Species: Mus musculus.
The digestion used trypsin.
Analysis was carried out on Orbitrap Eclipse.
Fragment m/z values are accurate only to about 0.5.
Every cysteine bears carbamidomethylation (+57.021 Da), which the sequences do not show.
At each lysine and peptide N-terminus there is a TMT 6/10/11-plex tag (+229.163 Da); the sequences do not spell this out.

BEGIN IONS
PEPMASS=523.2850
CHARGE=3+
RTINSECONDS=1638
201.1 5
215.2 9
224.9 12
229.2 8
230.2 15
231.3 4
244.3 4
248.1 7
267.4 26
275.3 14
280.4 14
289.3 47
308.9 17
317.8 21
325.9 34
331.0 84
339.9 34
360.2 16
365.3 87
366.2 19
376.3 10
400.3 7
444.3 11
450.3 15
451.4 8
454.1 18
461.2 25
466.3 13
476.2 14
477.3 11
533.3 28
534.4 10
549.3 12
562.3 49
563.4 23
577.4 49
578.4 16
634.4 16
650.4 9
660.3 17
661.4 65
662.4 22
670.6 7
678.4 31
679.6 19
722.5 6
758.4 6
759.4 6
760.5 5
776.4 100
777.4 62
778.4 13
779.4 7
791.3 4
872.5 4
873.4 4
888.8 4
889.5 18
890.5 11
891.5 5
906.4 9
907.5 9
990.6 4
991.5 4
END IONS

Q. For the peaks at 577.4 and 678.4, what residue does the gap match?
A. Gap of 101.0 observed, consistent with residue mass 101.0 for threonine (T).

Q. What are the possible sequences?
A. VFTTNNGRHHR
P(correct): 0.99

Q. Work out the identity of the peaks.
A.
776.4  y6+
365.3  y9+++
476.2  b2+
577.4  b3+
289.3  b3++
678.4  b4+
339.9  b4++
906.4  b6+
454.1  b6++
660.3  b4-H2O+
549.3  a3+
650.4  a4+
578.4  b3+ iso1
777.4  y6+ iso1

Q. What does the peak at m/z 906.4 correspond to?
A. For m/z 906.4, the assignment is b6+: the first 6 residues (VFTTNN), charge 1+.

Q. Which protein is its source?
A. Histone deacetylase complex subunit SAP18 (Sap18, O55128), residues 32 to 42 (other genes whose proteins hold it: 1).

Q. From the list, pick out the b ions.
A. b2, b3, b4 and b6.

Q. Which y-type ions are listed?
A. y6 and y9.